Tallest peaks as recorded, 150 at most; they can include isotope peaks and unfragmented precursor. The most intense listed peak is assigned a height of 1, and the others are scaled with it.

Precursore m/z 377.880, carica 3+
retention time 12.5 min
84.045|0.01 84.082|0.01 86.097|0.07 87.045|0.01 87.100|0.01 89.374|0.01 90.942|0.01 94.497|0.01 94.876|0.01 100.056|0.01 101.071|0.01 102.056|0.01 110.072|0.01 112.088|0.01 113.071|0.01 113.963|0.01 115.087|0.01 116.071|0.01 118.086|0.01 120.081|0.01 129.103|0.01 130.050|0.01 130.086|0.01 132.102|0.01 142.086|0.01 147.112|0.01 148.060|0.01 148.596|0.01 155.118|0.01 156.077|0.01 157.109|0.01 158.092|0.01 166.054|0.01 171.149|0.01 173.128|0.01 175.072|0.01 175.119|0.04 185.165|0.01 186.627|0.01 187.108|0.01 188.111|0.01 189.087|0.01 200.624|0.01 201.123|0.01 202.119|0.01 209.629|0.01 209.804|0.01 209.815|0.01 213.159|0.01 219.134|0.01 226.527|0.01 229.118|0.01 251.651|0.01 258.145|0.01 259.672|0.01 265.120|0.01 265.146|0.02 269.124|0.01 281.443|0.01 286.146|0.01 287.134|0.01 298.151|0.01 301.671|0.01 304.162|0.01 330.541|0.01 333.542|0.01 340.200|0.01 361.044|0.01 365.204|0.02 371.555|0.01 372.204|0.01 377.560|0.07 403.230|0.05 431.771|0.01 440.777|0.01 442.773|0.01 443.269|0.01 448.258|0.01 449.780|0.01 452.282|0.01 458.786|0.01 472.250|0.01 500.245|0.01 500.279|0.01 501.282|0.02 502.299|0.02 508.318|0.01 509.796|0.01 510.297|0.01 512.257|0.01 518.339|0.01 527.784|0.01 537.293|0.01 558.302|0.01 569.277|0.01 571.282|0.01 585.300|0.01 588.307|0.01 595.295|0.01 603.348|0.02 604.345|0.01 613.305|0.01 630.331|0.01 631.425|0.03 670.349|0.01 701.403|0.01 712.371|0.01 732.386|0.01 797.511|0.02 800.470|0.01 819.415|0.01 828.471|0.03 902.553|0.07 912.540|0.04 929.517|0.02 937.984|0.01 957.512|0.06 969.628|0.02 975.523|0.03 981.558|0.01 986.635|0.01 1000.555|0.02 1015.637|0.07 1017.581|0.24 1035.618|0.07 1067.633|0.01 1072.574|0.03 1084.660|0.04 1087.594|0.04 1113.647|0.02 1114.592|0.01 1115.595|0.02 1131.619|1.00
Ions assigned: y1 +R = 175.12, y2 +E = 304.16, y3 +V = 403.23, y3++ = 202.12, y4 +V = 502.30, y4++ = 251.65, y5 +T = 603.35, y6 +E = 732.39, y7 +S = 819.42, y8 +R = 975.52, b2++ +RR = 157.11, b3++ +S = 200.62, b4++ +E = 265.15, b5 +T = 630.33, b6++ +V = 365.20, b7 +V = 828.47, b8 +E = 957.51, y1-NH3 = 158.09, y2-NH3 = 287.13, b2-NH3++ = 148.60, b4-NH3 = 512.26, b5-NH3 = 613.31, b6-NH3 = 712.37, a7 = 800.47, a8 = 929.52, precursor-NH3+++ = 372.20, precursor = 1131.62, Imm-E-H2O = 84.05, Imm-E = 102.06, Imm-R-NH3 = 112.09, y5 iso1 = 604.35
First choice: RRSETVVER
Match confidence: probable
Lower-ranked matches: none
Chemical formula: C45H82N18O16; Matched intensity: 54%; Bond coverage: 8 of 8

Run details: The sample derives from Homo sapiens. Data were acquired on peptides that had not been treated with a protease. Acquired on orbitrap.